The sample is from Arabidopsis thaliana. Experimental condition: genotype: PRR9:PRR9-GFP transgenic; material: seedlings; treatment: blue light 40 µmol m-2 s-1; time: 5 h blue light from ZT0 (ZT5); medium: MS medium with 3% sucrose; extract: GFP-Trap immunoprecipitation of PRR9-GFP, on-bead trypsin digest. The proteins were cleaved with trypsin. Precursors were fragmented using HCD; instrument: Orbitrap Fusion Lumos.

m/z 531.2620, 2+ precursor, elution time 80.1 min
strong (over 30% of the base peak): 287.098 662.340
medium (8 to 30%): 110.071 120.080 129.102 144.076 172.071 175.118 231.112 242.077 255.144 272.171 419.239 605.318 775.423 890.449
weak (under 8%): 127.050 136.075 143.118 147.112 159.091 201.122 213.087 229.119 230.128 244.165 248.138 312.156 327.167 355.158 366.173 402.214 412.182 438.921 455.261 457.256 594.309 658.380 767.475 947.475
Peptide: [Carbamidomethyl]-GGDLGWFPR [90%]
Calculated mass: 1060.5090 Da
Precursor error: +0.4 ppm
Backbone bonds with an ion: 8 of 8
From protein: Peptidyl-prolyl cis-trans isomerase (At1g26550, A0A178WE75)
Location: 95-103
Species: Arabidopsis thaliana
Residues whose order the peaks leave open: none
Assigned peaks:
- 120.080: imm(F)
- 144.076: a2+
- 159.091: imm(W)
- 172.071: b2+
- 175.118: y1+
- 201.122: internal-DL-CO
- 229.119: internal-DL
- 255.144: y2-NH3+
- 272.171: y2+
- 287.098: b3+
- 402.214: y3-NH3+
- 419.239: y3+
- 605.318: y4+
- 662.340: y5+
- 775.423: y6+
- 890.449: y7+
- 947.475: y8+